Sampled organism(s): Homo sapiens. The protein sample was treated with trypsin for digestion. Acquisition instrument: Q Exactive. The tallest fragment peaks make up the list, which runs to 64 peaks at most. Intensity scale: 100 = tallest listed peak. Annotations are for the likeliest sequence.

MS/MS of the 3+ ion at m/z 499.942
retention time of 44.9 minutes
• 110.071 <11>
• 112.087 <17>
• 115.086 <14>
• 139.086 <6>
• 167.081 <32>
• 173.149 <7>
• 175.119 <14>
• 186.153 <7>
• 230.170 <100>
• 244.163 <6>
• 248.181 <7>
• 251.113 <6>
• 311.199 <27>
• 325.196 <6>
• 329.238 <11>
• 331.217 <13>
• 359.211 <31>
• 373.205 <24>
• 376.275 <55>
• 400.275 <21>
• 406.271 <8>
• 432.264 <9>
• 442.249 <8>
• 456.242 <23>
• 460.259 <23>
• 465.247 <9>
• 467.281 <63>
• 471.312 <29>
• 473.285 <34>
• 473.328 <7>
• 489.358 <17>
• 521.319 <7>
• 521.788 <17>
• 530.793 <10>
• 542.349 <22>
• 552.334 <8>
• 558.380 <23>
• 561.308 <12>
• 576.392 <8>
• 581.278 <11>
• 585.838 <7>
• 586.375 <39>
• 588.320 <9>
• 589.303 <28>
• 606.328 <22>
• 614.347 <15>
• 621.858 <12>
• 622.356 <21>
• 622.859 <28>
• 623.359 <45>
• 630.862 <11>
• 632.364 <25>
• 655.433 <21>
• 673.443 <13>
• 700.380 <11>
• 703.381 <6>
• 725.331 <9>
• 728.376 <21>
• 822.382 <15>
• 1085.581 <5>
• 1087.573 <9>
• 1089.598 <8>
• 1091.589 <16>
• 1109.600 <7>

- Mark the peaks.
  376.275 [y1]; 489.358 [y2]; 359.211 [b1]; 460.259 [b2]; 589.303 [b3]; 373.205 [b4 2+]; 558.380 [y3-H3PO4]; 655.433 [y4-H3PO4]; 406.271 [y5-H3PO4 2+]; 521.319 [y7-H3PO4 2+]; 442.249 [b2-H2O]; 728.376 [b4-NH3]; 456.242 [b6-H3PO4 2+]; 331.217 [a1]; 432.264 [a2]; 561.308 [a3]; 467.281 [precursor-H3PO4 3+]; 112.087 [Imm-R-NH3]; 230.170 [whole tag]

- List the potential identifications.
  [TMT6plex]-ETERPS[Phospho]IK[TMT6plex] (confidence 99%)

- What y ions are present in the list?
  y1 and y2.

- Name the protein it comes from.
  Anillin (ANLN, Q9NQW6), residues 683 to 690.

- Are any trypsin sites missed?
  No missed sites.

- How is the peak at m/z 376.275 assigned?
  m/z 376.275 is assigned as y1, that is, the last residue (K), charge 1+.